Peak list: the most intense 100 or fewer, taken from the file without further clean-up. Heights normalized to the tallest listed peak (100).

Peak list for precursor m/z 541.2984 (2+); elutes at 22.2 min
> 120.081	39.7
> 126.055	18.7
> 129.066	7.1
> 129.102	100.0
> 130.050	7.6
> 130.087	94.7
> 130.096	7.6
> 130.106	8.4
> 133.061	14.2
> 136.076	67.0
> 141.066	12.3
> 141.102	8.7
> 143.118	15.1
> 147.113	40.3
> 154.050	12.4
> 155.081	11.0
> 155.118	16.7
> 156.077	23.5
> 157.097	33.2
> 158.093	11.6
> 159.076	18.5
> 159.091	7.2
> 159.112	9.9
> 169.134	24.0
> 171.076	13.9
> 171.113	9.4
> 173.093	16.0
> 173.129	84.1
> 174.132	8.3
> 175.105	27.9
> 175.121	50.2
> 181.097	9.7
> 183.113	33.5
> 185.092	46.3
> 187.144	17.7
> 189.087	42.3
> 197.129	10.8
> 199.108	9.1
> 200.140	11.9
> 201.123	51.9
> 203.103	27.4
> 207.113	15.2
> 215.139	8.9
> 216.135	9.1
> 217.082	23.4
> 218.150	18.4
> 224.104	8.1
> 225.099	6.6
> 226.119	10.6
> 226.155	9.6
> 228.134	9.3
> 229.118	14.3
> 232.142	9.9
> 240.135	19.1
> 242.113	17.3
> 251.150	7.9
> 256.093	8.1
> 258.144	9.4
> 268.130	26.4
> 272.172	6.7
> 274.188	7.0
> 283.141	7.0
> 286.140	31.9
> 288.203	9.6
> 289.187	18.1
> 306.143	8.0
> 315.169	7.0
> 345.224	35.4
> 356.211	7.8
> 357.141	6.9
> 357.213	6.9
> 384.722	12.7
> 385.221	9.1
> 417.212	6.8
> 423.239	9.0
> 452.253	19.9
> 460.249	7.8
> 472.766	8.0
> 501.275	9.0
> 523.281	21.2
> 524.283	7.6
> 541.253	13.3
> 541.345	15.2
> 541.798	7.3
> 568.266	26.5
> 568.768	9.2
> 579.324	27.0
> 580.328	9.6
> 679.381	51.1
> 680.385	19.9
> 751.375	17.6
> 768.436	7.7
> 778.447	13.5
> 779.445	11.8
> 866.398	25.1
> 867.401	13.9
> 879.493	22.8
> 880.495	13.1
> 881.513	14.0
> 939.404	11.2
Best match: TTTVGVAYAAK (prob. 99%)
Chemical formula: C48H80N12O16
Monoisotopic mass: 1080.5815 Da
Mass error: +0.7 ppm
Intensity explained: 41%
Backbone bonds with an ion: 9 of 10
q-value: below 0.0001
From protein: Cytochrome b-c1 complex subunit Rieske, mitochondrial (Uqcrfs1, Q9CR68)
Organism: Mus musculus
Measured neutral mass: 1080.582 Da
Residues whose order the peaks leave open: none
Labelled peaks: y1-H2O (129.10), y1-NH3 (130.09), immonium Y (136.08), y1 (147.11), a2 (175.11), b2-H2O (185.09), y2-H2O (200.14), y2-NH3 (201.12), b2 (203.10), y2 (218.15), int. GVA (228.13), int. TVG-H2O (240.14), int. TVG (258.14), b3-H2O (286.14), y3 (289.19), int. AYA (306.14), int. TVGV (357.21), y4 (452.25), b5 (460.25), y5 (523.28), y5+i (524.28), y7 (679.38), y7+i (680.39), y8 (778.45), y8+i (779.45), y9 (879.49), y9+i (880.50)

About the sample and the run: The sample was taken from Mus musculus. Recorded for this sample: material: kidney mitochondrial membranes; genotype: Ndufs4 knockout (-/-); health: Leigh syndrome model; time: age 4-5 weeks. Proteins were proteolysed with trypsin. Acquisition: HCD on Q Exactive HF.